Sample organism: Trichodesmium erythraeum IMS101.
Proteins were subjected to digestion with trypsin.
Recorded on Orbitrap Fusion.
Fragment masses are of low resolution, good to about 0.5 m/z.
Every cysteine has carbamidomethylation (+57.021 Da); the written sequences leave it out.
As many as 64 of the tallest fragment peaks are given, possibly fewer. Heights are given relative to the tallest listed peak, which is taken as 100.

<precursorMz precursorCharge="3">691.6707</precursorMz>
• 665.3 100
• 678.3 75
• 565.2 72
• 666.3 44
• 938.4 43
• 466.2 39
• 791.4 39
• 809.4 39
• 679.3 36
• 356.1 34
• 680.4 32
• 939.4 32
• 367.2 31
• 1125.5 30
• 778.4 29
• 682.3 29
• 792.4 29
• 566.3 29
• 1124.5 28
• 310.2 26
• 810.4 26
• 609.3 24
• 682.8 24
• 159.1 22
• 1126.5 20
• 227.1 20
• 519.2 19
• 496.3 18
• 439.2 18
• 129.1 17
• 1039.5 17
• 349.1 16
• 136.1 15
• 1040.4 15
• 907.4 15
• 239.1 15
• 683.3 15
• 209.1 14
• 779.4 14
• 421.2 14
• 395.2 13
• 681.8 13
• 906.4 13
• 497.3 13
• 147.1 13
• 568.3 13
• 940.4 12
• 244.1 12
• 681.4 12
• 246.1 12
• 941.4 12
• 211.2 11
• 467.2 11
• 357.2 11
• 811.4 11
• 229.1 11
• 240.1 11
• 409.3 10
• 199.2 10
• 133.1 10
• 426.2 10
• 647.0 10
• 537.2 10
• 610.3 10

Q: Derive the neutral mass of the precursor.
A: In daltons, 2071.990, from (m/z − 1.00728) × 3.

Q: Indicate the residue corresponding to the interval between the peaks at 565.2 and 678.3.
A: It works out to 113.1, which fits leucine or isoleucine (L/I) (residue mass 113.1).

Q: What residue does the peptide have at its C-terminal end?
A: That is lysine (K).

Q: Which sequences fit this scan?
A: NDHVVLIDQTCLPEEYK
Posterior probability: 0.99

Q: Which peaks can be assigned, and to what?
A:
ion	m/z
y_1-H2O	129.1
imm. Y	136.1
y_1	147.1
y_2	310.2
b_3-H2O	349.1
b_3	367.2
y_3-H2O	421.2
y_3	439.2
b_4	466.2
b_4 13C	467.2
b_5	565.2
b_5 13C	566.3
y_4	568.3
y_5	665.3
y_5 13C	666.3
b_6	678.3
b_6 13C	679.3
y_6	778.4
y_6 13C	779.4
b_7	791.4
b_8	906.4
y_7	938.4
y_7 13C	939.4
y_8	1039.5

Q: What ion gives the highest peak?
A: m/z 665.3 is assigned as y_5, that is, the last 5 residues (PEEYK), charge 1+.